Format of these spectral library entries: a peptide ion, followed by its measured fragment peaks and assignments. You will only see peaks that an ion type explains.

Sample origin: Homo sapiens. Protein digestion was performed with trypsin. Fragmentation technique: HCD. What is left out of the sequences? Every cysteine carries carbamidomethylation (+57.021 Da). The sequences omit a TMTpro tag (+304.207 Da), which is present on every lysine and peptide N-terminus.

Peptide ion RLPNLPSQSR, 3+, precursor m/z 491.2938
112.087|0.17 = Imm-R-NH3
158.092|0.18 = y1-NH3
167.081|0.07 = internal PS-H2O
175.118|0.44 = y1
185.091|0.05 = internal PS
212.102|0.17 = internal PN
231.161|0.19 = b1²⁺
245.124|0.10 = y2-NH3
262.150|0.07 = y2
287.650|0.10 = y5²⁺
295.139|0.07 = internal PSQ-H2O
313.150|0.07 = internal PSQ
325.186|0.07 = internal LPN
393.251|0.19 = b4²⁺
449.793|0.17 = b5²⁺
477.241|0.19 = y4
485.289|0.05 = precursor-H2O³⁺
485.622|0.05 = precursor-H2O³⁺ isotope
532.829|0.07 = b7-H2O²⁺
541.835|0.13 = b7²⁺
556.282|0.07 = y5-H2O
557.266|0.19 = y5-NH3
557.373|0.44 = b2-NH3
574.292|1.00 = y5
605.863|0.08 = b8²⁺
687.375|0.18 = y6
768.468|0.27 = b4-NH3
784.393|0.07 = y7-NH3
801.418|0.12 = y7
881.446|0.06 = y8-NH3
898.470|0.78 = y8
1011.553|0.32 = y9
Confidence: 0.99

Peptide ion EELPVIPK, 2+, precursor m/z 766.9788
169.133|0.03 = internal PV-CO
197.128|0.05 = internal PV
305.214|0.07 = whole tag
310.211|0.03 = internal LPV
406.262|0.04 = a1
434.257|0.16 = b1
439.253|0.01 = internal ELPV
451.320|0.13 = y1
535.304|0.08 = a2
548.372|1.00 = y2
563.299|0.44 = b2
643.444|0.01 = y3-H2O
648.387|0.13 = a3
658.372|0.01 = b3-H2O
661.456|0.15 = y3
676.382|0.53 = b3
757.973|0.01 = precursor-H2O²⁺
760.523|0.01 = y4
773.435|0.10 = b4
844.508|0.10 = a5
854.493|0.01 = b5-H2O
857.576|0.19 = y5
872.503|0.37 = b5
957.590|0.06 = a6
970.660|0.01 = y6
985.586|0.25 = b6
Confidence: 0.99

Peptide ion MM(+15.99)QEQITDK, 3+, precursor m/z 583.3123
240.098|0.21 = internal QE-H2O
258.109|0.15 = internal QE
305.216|0.29 = whole tag
408.262|0.10 = a1
436.257|0.80 = b1
451.322|1.00 = y1
519.295|0.19 = y6²⁺
566.349|0.54 = y2
647.352|0.10 = b3-CH4SO
667.396|0.96 = y3
683.357|0.07 = a3
711.350|0.34 = b3
780.480|0.22 = y4
840.393|0.28 = b4
904.454|0.10 = b5-CH4SO
968.450|0.24 = b5
Confidence: 0.98

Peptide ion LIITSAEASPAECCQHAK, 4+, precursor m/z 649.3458
110.071|0.34 = Imm-H
141.102|0.06 = internal PA-CO
159.076|0.14 = internal SA
169.097|0.08 = internal PA
173.092|0.06 = internal AE-CO
185.092|0.06 = internal SP
201.087|0.18 = internal AE
288.118|0.07 = internal SAE
298.139|0.08 = internal PAE
305.215|0.13 = whole tag
390.305|0.06 = a1
418.300|0.39 = b1
451.321|0.49 = y1
468.896|0.10 = y9³⁺
522.357|0.43 = y2
531.383|1.00 = b2
554.272|0.14 = y6²⁺
618.793|0.15 = y7²⁺
644.467|0.60 = b3
654.311|0.17 = y8²⁺
659.416|0.28 = y3
702.837|0.57 = y9²⁺
727.505|0.14 = b4-H2O
745.515|0.20 = b4
746.355|0.20 = y10²⁺
781.872|0.09 = y11²⁺
814.535|0.25 = b5-H2O
832.545|0.11 = b5
885.576|0.06 = b6-H2O
903.583|0.08 = b6
947.504|0.08 = y5
1032.626|0.06 = b7
Confidence: 0.99

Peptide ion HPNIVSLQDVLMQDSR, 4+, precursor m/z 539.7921
158.092|0.08 = y1-NH3
173.128|0.06 = internal SL-CO
175.119|0.14 = y1
187.108|0.09 = internal VS
201.123|0.04 = internal SL
212.103|0.12 = internal PN
244.093|0.18 = internal QD
245.123|0.05 = y2-NH3
260.106|0.04 = internal MQ
262.151|0.72 = y2
325.187|0.10 = internal PNI
327.189|1.00 = b3²⁺
357.176|0.05 = internal LQD
360.150|0.03 = y3-NH3
377.178|0.12 = y3
383.731|0.75 = b4²⁺
414.280|0.10 = a1
424.257|0.05 = b5-H2O²⁺
433.265|0.40 = b5²⁺
442.274|0.58 = b1
444.208|0.04 = internal SLQD
467.775|0.85 = b6-H2O²⁺
476.781|0.40 = b6²⁺
487.226|0.03 = y4-H2O
488.209|0.09 = y4-NH3
505.236|0.31 = y4
524.317|0.17 = b7-H2O²⁺
533.323|0.04 = b7²⁺
597.352|0.05 = b8²⁺
636.275|0.67 = y5
646.353|0.04 = b9-NH3²⁺
653.369|0.08 = b3
654.865|0.31 = b9²⁺
732.333|0.03 = y6-NH3
738.460|0.04 = a4
749.359|0.63 = y6
766.453|0.12 = b4
848.427|0.06 = y7
865.522|0.13 = b5
952.554|0.04 = b6
963.454|0.10 = y8
Confidence: 0.99

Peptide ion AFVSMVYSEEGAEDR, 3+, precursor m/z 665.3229
120.081|0.17 = Imm-F
136.076|0.94 = Imm-Y
158.092|0.12 = y1-NH3
175.119|0.61 = y1
189.087|0.07 = internal SE-CO
201.087|0.05 = internal AE
217.082|0.07 = internal SE
223.108|0.07 = internal YS-CO
233.092|0.07 = internal YS-H2O
251.102|0.05 = internal YS
273.119|0.06 = y2-NH3
290.146|0.21 = y2
305.216|0.13 = whole tag
376.253|0.32 = b1
419.188|0.08 = y3
490.226|0.05 = y4
495.329|0.05 = a2
523.321|0.48 = b2
547.246|0.41 = y5
594.392|0.07 = a3
622.390|0.41 = b3
658.279|0.07 = y6-H2O
676.288|0.31 = y6
691.410|0.65 = b4-H2O
709.421|1.00 = b4
787.318|0.05 = y7-H2O
805.330|0.20 = y7
812.465|0.09 = a5
822.451|0.22 = b5-H2O
840.461|0.47 = b5
874.353|0.05 = y8-H2O
892.362|0.54 = y8
939.533|0.15 = b6
940.534|0.16 = b6 isotope
1037.409|0.05 = y9-H2O
1038.408|0.06 = y9-NH3
1055.426|0.41 = y9
1056.429|0.47 = y9 isotope
1154.492|0.09 = y10
Confidence: 0.99